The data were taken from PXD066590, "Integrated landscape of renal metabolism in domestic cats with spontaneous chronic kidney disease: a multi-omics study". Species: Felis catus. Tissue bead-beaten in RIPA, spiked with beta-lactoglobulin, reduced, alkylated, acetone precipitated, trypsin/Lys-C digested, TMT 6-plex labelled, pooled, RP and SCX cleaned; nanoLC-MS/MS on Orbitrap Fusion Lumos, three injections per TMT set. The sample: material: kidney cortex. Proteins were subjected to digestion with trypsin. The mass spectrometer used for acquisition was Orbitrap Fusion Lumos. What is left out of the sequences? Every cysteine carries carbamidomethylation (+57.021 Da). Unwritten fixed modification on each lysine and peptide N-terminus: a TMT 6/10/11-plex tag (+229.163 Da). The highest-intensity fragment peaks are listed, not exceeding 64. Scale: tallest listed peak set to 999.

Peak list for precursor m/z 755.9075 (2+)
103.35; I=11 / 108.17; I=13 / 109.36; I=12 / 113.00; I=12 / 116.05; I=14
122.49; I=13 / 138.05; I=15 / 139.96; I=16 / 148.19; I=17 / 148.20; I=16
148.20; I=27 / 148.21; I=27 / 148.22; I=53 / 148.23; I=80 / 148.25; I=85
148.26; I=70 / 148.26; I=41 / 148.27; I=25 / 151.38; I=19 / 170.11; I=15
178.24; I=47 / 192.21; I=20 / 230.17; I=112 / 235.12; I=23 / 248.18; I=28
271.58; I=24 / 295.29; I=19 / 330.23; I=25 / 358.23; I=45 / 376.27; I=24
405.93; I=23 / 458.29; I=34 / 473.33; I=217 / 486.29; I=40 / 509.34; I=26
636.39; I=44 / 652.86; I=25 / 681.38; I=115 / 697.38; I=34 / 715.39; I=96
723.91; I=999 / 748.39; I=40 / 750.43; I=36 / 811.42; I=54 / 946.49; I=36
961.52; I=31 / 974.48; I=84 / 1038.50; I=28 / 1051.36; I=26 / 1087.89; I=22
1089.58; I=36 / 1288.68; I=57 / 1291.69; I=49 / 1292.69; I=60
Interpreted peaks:
y1: 376.27
y2: 473.33
y3: 636.39
y4: 750.43
b1: 358.23
b2: 486.29
y6-CH4SO: 961.52
y7-CH4SO: 1089.58
b4-CH4SO: 697.38
b5-CH4SO: 811.42
b6-CH4SO: 974.48
a1: 330.23
a2: 458.29
prec-CH4SO++: 723.91
cleaved tag: 230.17
Peptide call: QQM(+15.99)QNYPK
Conf.: confident
PTMs: oxidation on M3 | Elemental formula: C60[13C]8H109N15[15N]2O19S | Precursor error: -0.7 ppm | Bonds covered: 6 of 7 | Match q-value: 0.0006 | Source protein: CD63 antigen (CD63, Q76B49) | Species: Felis catus | Precursor neutral mass: 1509.800 Da | Order not shown by the fragments: M3-Q4